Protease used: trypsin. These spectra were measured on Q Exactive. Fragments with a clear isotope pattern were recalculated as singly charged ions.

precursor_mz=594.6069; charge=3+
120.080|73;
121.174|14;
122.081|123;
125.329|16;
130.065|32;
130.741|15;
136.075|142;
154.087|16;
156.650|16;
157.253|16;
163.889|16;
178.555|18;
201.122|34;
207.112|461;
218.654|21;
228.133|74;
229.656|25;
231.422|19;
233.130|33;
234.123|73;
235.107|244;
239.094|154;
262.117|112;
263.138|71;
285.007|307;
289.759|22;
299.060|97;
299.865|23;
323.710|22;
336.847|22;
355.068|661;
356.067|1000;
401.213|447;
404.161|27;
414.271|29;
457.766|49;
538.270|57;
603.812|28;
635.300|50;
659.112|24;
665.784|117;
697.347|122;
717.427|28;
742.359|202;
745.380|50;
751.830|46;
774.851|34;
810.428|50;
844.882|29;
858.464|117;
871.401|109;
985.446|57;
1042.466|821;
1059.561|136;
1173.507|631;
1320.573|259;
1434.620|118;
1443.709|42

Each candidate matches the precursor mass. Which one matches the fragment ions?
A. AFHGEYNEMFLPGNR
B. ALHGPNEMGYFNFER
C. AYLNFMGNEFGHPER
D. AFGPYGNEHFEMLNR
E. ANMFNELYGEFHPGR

Answer: C (AYLNFMGNEFGHPER). Matched b and y ions by option: 0 for A, 0 for B, 10 for C, 0 for D and 2 for E.

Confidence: 0.99
Matched peaks: 401.21 (y3), 538.27 (y4), 742.36 (y6), 871.40 (y7), 985.45 (y8), 1042.47 (y9), 1173.51 (y10), 1320.57 (y11), 1434.62 (y12), 235.11 (b2), 207.11 (a2), 228.13 (LN internal), 234.12 (NF-CO internal), 262.12 (NF internal), 120.08 (Imm-F), 136.08 (Imm-Y)